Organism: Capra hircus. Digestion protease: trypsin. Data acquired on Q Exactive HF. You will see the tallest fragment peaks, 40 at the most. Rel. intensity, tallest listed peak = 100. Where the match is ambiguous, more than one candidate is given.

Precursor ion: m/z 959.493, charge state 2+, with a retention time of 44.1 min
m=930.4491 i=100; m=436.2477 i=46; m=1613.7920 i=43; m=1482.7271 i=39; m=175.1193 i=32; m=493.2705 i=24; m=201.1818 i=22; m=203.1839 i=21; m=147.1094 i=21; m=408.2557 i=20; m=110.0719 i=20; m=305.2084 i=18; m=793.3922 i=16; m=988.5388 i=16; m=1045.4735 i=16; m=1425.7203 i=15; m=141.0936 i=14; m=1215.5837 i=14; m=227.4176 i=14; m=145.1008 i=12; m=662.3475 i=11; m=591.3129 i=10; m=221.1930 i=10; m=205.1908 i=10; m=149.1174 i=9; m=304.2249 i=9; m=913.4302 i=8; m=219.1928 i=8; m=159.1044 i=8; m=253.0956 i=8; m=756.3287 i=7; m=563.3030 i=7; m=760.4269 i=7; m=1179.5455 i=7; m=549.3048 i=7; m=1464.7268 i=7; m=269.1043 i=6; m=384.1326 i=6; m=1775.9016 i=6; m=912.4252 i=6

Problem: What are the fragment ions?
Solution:
y1+ +R	175.12
y5+	591.31
y6+ +A	662.35
y7+ +M	793.39
y8+ +H	930.45
y9+ +D	1045.47
y11+ +GL	1215.58
y13+ +PL	1425.72
y14+ +G	1482.73
b1+ +(+304.21)-M	436.25
b2+ +G	493.27
b5+ +PLG	760.43
b7+ +LD	988.54
b8++ +H	563.30
y8-H2O+	912.43
y8-NH3+	913.43
y14-H2O+	1464.73
a1+	408.26
internal DH	253.10
internal HM	269.10
internal DHM	384.13
immonium H	110.07

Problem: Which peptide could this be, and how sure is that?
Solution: (+304.21)-MGPLGLDHMASSIER 0.99

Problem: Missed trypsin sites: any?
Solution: No, none.